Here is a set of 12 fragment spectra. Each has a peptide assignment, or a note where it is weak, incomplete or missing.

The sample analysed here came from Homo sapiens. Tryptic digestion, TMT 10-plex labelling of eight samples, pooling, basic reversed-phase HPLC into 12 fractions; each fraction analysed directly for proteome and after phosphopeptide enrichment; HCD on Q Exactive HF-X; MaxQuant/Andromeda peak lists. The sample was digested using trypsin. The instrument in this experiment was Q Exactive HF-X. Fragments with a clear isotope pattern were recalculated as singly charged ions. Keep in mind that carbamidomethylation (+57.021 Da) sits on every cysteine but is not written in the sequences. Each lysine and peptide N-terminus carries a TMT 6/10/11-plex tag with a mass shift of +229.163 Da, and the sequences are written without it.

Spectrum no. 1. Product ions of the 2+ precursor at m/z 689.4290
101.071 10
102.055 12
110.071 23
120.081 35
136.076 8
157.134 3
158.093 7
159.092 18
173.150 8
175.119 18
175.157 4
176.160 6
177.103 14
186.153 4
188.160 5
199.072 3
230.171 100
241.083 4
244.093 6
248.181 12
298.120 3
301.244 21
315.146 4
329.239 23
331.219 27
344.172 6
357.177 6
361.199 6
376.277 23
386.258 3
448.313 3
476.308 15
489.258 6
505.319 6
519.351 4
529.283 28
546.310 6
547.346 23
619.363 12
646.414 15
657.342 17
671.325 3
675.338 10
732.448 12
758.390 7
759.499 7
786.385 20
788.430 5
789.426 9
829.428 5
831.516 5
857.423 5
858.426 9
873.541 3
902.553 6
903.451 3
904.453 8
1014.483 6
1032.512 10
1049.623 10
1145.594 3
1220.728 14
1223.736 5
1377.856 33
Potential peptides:
- VFAVLNEK (99%)
Calculated mass: 1376.8433 Da
Share of listed intensity explained: 50%
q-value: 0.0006
Taxon: Homo sapiens
Order not shown by the fragments: none
Fragment matches:
- imm E, 102.055
- imm F, 120.081
- intact tag, 230.171
- a1, 301.244
- b1, 329.239
- LNE internal, 357.177
- y1, 376.277
- a2, 448.313
- b2, 476.308
- y2, 505.319
- a3, 519.351
- b3, 547.346
- y3, 619.363
- b4, 646.414
- y4, 732.448
- b5, 759.499
- y5, 831.516
- b6, 873.541
- y6, 902.553
- y7, 1049.623
- precursor, 1377.856

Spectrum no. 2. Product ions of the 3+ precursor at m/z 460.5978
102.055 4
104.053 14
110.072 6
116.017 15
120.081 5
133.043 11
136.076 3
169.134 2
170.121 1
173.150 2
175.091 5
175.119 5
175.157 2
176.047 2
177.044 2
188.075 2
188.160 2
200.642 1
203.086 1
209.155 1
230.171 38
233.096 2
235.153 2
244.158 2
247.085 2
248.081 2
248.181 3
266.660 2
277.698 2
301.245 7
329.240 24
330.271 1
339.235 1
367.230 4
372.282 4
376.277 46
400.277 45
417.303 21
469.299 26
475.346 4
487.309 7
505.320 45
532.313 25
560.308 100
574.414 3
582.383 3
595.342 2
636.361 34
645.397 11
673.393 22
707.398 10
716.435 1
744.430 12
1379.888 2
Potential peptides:
- VACIAMEK (99%)
Calculated mass: 1378.7718 Da
Share of listed intensity explained: 78%
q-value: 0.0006
Taxon: Homo sapiens
Order not shown by the fragments: none
Fragment matches:
- imm E, 102.055
- imm M, 104.053
- imm C(cam), 133.043
- AM-CO internal, 175.091
- AM internal, 203.086
- intact tag, 230.171
- y2-H2O²⁺, 244.158
- a1, 301.245
- b1, 329.240
- a2, 372.282
- y1, 376.277
- b2, 400.277
- y2-H2O, 487.309
- y2, 505.320
- a3, 532.313
- b3, 560.308
- y3, 636.361
- a4, 645.397
- b4, 673.393
- y4, 707.398
- a5, 716.435
- b5, 744.430

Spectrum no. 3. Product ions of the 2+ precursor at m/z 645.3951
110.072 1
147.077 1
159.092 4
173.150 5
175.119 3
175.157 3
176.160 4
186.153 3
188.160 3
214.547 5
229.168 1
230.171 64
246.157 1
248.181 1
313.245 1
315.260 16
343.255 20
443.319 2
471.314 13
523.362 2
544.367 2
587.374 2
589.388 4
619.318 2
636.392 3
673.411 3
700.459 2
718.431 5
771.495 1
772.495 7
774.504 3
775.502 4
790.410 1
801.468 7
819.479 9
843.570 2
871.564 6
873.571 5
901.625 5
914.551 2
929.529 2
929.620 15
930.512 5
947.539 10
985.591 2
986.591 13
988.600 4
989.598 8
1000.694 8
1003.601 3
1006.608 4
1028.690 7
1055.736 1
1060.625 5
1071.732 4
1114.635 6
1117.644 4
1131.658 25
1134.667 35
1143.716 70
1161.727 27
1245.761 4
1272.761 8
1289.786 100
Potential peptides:
- IQTKVDQ (99%)
Calculated mass: 1288.7756 Da
Share of listed intensity explained: 61%
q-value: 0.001
Taxon: Homo sapiens
Order not shown by the fragments: none
Fragment matches:
- y1, 147.077
- intact tag, 230.171
- a1, 315.260
- b1, 343.255
- a2, 443.319
- b2, 471.314
- a3, 544.367
- QTK internal, 587.374
- precursor-H2O²⁺, 636.392
- TKVD internal, 673.411
- y4, 718.431
- y5-H2O, 801.468
- y5, 819.479
- a4, 901.625
- y6-H2O, 929.529
- b4, 929.620
- y6-NH3, 930.512
- y6, 947.539
- a5, 1000.694
- b5, 1028.690
- b6, 1143.716
- precursor, 1289.786

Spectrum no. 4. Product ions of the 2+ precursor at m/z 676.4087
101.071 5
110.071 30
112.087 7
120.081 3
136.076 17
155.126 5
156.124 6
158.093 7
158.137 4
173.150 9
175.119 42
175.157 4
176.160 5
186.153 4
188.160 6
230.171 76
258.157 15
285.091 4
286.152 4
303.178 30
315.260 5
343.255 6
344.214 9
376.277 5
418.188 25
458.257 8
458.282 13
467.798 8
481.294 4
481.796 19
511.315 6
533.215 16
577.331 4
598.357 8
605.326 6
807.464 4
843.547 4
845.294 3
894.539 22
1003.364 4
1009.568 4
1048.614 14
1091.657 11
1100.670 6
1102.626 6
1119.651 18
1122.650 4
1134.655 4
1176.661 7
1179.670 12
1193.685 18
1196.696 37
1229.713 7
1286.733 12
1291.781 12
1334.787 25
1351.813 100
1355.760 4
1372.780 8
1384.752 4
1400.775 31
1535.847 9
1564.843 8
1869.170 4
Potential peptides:
- LDNTKFR (75%)
- something else (25%)
Fragment matches:
- imm R-NH3, 112.087
- imm F, 120.081
- y1-NH3, 158.093
- y1, 175.119
- intact tag, 230.171
- a1, 315.260
- b1, 343.255
- b2, 458.282
- y5, 894.539
- y6, 1009.568
- precursor, 1351.813

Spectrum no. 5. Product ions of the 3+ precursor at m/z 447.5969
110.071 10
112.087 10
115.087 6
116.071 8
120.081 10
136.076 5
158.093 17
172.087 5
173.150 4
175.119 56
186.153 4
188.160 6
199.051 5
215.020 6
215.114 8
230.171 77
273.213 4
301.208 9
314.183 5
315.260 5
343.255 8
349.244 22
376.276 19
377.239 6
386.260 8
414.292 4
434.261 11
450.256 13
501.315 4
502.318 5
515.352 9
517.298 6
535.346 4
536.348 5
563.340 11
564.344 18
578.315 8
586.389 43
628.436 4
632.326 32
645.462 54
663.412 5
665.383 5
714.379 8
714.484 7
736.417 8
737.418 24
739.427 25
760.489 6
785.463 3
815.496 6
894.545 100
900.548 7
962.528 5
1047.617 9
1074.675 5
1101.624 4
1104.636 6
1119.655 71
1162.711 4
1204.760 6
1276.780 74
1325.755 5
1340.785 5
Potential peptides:
- FGM[+15.9949]DLKR (98%)
Calculated mass: 1339.7688 Da
Share of listed intensity explained: 35%
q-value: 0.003
Taxon: Homo sapiens
Order not shown by the fragments: L5-K6
Fragment matches:
- imm R-NH3, 112.087
- imm F, 120.081
- y1-NH3, 158.093
- y1, 175.119
- intact tag, 230.171
- a1, 349.244
- b1, 377.239
- b2, 434.261
- y2-NH3, 515.352
- b3-CH4SO, 517.298
- y3-NH3, 628.436
- b4-CH4SO, 632.326
- y3, 645.462
- y4, 760.489
- y6-CH4SO, 900.548
- precursor, 1340.785

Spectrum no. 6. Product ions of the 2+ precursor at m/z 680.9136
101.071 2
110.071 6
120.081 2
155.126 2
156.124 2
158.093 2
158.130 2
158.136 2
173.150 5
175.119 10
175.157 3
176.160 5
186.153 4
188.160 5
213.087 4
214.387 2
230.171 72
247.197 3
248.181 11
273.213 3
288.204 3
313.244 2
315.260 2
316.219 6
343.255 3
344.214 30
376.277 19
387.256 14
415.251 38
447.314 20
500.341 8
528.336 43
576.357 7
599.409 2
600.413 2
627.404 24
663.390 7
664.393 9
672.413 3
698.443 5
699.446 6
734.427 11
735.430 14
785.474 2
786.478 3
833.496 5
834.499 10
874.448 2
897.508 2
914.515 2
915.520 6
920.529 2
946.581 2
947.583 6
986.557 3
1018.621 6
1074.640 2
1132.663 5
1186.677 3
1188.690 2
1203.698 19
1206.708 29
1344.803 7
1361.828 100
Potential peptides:
- NALVASEAK (99%)
Calculated mass: 1359.8128 Da
Share of listed intensity explained: 49%
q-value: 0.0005
Taxon: Homo sapiens
Order not shown by the fragments: none
Fragment matches:
- intact tag, 230.171
- a1, 316.219
- b1, 344.214
- y1, 376.277
- a2, 387.256
- b2, 415.251
- y2, 447.314
- a3, 500.341
- b3, 528.336
- y3, 576.357
- a4, 599.409
- b4, 627.404
- y4, 663.390
- b5, 698.443
- y5, 734.427
- b6, 785.474
- y6, 833.496
- b7, 914.515
- y7, 946.581

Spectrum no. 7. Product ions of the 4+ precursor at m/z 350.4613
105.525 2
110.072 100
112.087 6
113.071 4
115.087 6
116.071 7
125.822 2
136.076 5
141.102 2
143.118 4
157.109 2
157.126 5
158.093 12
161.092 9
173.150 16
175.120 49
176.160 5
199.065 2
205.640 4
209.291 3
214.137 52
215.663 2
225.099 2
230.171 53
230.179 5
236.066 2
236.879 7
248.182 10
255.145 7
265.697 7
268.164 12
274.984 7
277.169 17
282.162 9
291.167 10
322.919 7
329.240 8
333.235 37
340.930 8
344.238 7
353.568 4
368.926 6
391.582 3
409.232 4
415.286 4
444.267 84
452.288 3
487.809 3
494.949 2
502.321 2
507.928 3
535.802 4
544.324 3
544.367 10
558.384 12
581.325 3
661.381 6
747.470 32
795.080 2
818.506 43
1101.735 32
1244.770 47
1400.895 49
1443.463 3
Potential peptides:
- VDHAGKSAR (99%)
Calculated mass: 1397.8145 Da
Share of listed intensity explained: 48%
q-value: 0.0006
Taxon: Homo sapiens
Order not shown by the fragments: G5-A8
Fragment matches:
- imm H, 110.072
- imm R-NH3, 112.087
- y1-H2O, 157.109
- y1-NH3, 158.093
- y1, 175.120
- intact tag, 230.171
- b3-H2O²⁺, 282.162
- b3²⁺, 291.167
- b1, 329.240
- GK internal, 415.286
- b2, 444.267
- GKS internal, 502.321
- y8²⁺, 535.802
- b3, 581.325
- y5, 747.470
- y6, 818.506

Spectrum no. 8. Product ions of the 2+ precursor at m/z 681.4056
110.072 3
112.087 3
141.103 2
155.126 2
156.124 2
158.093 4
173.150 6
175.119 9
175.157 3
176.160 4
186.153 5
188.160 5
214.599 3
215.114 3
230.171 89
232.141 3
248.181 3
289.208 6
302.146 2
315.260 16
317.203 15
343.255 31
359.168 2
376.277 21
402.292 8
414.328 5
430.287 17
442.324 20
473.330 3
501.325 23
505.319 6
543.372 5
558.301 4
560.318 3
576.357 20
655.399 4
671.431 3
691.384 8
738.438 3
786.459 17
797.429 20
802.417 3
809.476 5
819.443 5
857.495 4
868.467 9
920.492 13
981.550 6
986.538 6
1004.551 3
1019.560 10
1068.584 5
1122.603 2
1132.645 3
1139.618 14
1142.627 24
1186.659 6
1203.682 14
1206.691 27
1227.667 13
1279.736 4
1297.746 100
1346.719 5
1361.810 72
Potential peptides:
- LVTQDAEK (99%)
Calculated mass: 1360.7968 Da
Share of listed intensity explained: 46%
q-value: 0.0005
Taxon: Homo sapiens
Order not shown by the fragments: none
Fragment matches:
- intact tag, 230.171
- a1, 315.260
- b1, 343.255
- y1, 376.277
- a2, 414.328
- b2, 442.324
- y2, 505.319
- b3, 543.372
- y3, 576.357
- b4, 671.431
- y4, 691.384
- b5, 786.459
- y5-NH3, 802.417
- y5, 819.443
- b6, 857.495
- y6, 920.492
- b7, 986.538
- y7, 1019.560
- precursor, 1361.810

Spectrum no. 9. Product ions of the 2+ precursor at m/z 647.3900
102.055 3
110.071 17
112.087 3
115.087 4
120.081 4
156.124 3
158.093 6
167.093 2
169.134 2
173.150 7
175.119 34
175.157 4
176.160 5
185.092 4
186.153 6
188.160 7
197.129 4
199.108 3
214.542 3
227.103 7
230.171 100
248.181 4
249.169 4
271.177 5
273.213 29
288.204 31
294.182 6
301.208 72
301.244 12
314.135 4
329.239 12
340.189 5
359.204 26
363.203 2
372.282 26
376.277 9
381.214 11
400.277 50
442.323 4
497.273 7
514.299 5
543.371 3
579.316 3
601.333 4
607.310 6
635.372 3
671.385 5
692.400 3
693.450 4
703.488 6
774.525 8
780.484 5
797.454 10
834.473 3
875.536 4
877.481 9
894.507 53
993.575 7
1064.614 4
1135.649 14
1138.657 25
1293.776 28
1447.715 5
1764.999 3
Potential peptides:
- AVPPVSPELR (99%)
Calculated mass: 1292.7655 Da
Share of listed intensity explained: 71%
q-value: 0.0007
Taxon: Homo sapiens
Order not shown by the fragments: P4-V5, P7-E8
Fragment matches:
- imm E, 102.055
- imm R-NH3, 112.087
- y1-NH3, 158.093
- VP-CO internal, 169.134
- y1, 175.119
- SP internal, 185.092
- VP internal, 197.129
- PE-CO internal, 199.108
- PE internal, 227.103
- intact tag, 230.171
- y2-NH3, 271.177
- a1, 273.213
- y2, 288.204
- VPP internal, 294.182
- b1, 301.208
- SPE internal, 314.135
- PEL internal, 340.189
- a2, 372.282
- PPVS internal, 381.214
- b2, 400.277
- y4-NH3, 497.273
- y4, 514.299
- y5, 601.333
- PPVSPE internal, 607.310
- b5, 693.450
- b6, 780.484
- y7, 797.454
- y8-NH3, 877.481
- y8, 894.507
- y9, 993.575
- precursor, 1293.776

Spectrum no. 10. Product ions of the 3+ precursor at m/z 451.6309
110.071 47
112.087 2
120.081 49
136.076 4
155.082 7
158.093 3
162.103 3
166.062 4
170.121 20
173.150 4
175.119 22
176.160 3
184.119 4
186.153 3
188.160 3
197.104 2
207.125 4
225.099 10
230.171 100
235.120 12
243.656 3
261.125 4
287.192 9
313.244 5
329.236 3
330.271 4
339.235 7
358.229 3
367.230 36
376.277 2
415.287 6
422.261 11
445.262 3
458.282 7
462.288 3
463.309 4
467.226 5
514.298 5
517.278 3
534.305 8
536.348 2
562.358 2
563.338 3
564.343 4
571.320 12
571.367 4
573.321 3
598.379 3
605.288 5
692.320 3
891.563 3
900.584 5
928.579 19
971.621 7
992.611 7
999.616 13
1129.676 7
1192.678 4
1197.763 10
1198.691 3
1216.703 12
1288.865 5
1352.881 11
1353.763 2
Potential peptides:
- VEIHKLR (80%)
- something else (20%)
Fragment matches:
- imm H, 110.071
- imm R-NH3, 112.087
- y1-NH3, 158.093
- y1, 175.119
- intact tag, 230.171
- b1, 329.236
- b2, 458.282
- b3, 571.367
- precursor, 1352.881

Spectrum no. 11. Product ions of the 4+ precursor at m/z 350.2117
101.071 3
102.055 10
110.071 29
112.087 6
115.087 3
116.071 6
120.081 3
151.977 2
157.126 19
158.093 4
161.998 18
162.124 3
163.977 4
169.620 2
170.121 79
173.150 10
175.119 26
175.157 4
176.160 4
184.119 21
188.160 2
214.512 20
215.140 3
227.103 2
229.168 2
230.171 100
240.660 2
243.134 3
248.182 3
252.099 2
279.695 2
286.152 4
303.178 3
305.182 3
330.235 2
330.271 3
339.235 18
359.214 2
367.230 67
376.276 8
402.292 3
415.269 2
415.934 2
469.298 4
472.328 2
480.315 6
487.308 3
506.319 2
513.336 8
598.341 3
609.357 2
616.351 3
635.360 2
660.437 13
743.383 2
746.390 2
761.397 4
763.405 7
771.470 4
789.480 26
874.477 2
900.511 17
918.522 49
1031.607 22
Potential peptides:
- HLEEKQR (99%)
Calculated mass: 1396.8192 Da
Share of listed intensity explained: 65%
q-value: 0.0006
Taxon: Homo sapiens
Order not shown by the fragments: none
Fragment matches:
- imm Q, 101.071
- imm E, 102.055
- imm H, 110.071
- imm R-NH3, 112.087
- y1-NH3, 158.093
- y1, 175.119
- b1²⁺, 184.119
- LE-CO internal, 215.140
- intact tag, 230.171
- b2²⁺, 240.660
- LE internal, 243.134
- y2-NH3, 286.152
- y2, 303.178
- b3²⁺, 305.182
- a1, 339.235
- b1, 367.230
- EK-H2O internal, 469.298
- b2, 480.315
- EK internal, 487.308
- EEK-H2O internal, 598.341
- b3, 609.357
- EEK internal, 616.351
- y3, 660.437
- y4-H2O, 771.470
- y4, 789.480
- y5-H2O, 900.511
- y5, 918.522
- y6, 1031.607

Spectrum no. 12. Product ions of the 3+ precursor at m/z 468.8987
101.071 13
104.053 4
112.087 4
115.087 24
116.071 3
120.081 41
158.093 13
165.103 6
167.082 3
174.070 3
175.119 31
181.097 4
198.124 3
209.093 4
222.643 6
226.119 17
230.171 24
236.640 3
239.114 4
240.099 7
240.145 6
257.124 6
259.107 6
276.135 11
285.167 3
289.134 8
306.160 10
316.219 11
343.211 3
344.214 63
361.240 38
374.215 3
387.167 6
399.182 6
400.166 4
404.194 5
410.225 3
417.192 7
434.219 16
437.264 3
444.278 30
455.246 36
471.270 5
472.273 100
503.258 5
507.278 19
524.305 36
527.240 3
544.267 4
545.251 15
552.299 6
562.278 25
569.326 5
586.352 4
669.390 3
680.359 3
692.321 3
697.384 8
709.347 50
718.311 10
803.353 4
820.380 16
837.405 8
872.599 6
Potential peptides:
- EDEDALEQAR (90%)
Calculated mass: 1403.6731 Da
Share of listed intensity explained: 12%
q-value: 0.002
Taxon: Homo sapiens
Order not shown by the fragments: E1-D4, A5-L6, Q8-A9
Fragment matches:
- imm Q, 101.071
- imm R-NH3, 112.087
- y1-NH3, 158.093
- y1, 175.119
- intact tag, 230.171
- y3, 374.215
- y4, 503.258
- b4, 718.311